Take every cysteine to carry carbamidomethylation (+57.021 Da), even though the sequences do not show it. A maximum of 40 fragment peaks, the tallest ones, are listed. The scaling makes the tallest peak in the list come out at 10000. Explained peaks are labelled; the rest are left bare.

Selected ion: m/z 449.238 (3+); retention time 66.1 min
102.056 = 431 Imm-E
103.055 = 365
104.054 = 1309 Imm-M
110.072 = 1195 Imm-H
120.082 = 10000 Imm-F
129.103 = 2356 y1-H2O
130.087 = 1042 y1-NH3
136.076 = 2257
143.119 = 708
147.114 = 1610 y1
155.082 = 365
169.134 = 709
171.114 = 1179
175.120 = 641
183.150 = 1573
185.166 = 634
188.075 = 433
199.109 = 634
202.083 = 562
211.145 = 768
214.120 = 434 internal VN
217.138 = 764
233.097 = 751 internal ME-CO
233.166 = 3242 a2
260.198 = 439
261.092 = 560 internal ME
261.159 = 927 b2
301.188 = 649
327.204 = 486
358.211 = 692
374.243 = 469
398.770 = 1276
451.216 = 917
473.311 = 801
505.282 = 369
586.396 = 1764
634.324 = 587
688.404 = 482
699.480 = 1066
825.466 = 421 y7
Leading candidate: FLMETLNHVNK, probability 90%
PTMs: none | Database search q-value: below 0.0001 | Protein match: Ufe1p (UFE1, A0A1D8PRK4) | Location: 142-152 | Species: Candida albicans | Residues the ladder does not order: F1-L2, M3-E4, T5-N10
Probably co-isolated: TPIIVNLK, charge 2, m/z 449.29; its peaks: 199.109 [b2]; 260.198 [y2]; 374.243 [y3]; 473.311 [y4]; 586.396 [y5]; 699.480 [y6]

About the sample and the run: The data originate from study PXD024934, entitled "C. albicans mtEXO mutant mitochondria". Source species: Candida albicans. Conditions of this sample: material: isolated mitochondria; extract: FASP trypsin digest. The digestion used trypsin. Instrument used: LTQ Orbitrap Elite. Fragmentation used: HCD.